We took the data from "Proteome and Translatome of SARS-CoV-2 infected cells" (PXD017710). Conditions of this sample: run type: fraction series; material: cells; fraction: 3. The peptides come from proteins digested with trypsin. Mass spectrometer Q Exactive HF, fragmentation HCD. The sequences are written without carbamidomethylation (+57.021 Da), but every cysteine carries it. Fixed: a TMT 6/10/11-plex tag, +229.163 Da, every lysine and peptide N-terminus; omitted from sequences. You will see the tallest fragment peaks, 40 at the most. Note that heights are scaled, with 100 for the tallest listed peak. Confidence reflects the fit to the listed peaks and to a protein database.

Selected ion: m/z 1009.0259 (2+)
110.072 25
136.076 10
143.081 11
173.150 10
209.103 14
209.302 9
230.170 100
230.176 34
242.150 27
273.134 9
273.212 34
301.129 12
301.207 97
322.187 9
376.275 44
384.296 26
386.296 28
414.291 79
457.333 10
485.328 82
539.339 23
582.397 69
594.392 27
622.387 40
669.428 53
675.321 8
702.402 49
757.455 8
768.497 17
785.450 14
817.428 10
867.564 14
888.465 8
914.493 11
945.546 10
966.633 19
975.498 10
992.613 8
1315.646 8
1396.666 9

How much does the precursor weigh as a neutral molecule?
Taking the proton mass 1.00728 off the m/z and then multiplying by 2 gives 2016.037 Da.

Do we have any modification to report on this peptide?
None.

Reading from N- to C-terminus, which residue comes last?
Lysine, K.

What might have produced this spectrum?
AIAHYEQSADYYK (confidence 0.99)

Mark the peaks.
y1 at 376.275, y2 at 539.339, y3 at 702.402, y4 at 817.428, y5 at 888.465, y6 at 975.498, b1 at 301.207, b2 at 414.291, b3 at 485.328, b4 at 622.387, b5 at 785.450, b6 at 914.493, b10 at 1315.646, a1 at 273.212, a2 at 386.296, a3 at 457.333, a4 at 594.392, a5 at 757.455, int(AH) at 209.103, int(HY-CO) at 273.134, int(HY) at 301.129, int(IAH) at 322.187, immonium H at 110.072, immonium Y at 136.076, tag ion at 230.170

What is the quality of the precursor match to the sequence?
The calculated m/z equals 1009.0252; accordingly, the error equals +0.7 ppm.